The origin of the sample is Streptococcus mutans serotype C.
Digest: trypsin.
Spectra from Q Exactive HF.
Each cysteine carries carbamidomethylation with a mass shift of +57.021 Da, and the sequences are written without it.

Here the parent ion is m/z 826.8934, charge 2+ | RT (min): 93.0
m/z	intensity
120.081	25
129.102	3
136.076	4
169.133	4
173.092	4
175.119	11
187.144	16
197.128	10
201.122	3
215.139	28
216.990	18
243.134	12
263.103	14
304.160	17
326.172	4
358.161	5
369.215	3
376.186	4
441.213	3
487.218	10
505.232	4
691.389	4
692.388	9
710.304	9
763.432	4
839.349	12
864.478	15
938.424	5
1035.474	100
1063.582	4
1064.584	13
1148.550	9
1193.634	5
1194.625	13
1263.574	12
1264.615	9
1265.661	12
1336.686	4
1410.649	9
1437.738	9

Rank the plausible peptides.
ELFDLPVEYQDER
Confidence in the match: secure

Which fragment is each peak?
175.119 (y1) | 304.160 (y2) | 710.304 (y5) | 839.349 (y6) | 938.424 (y7) | 1035.474 (y8) | 1148.550 (y9) | 1263.574 (y10) | 1410.649 (y11) | 243.134 (b2) | 505.232 (b4) | 487.218 (b4-H2O) | 215.139 (a2) | 169.133 (internal PV-CO) | 197.128 (internal PV) | 263.103 (internal FD) | 326.172 (internal DLP) | 376.186 (internal LFD) | 120.081 (immonium F) | 136.076 (immonium Y)

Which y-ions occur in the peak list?
y1, y2, y5, y6, y7, y8, y9, y10 and y11.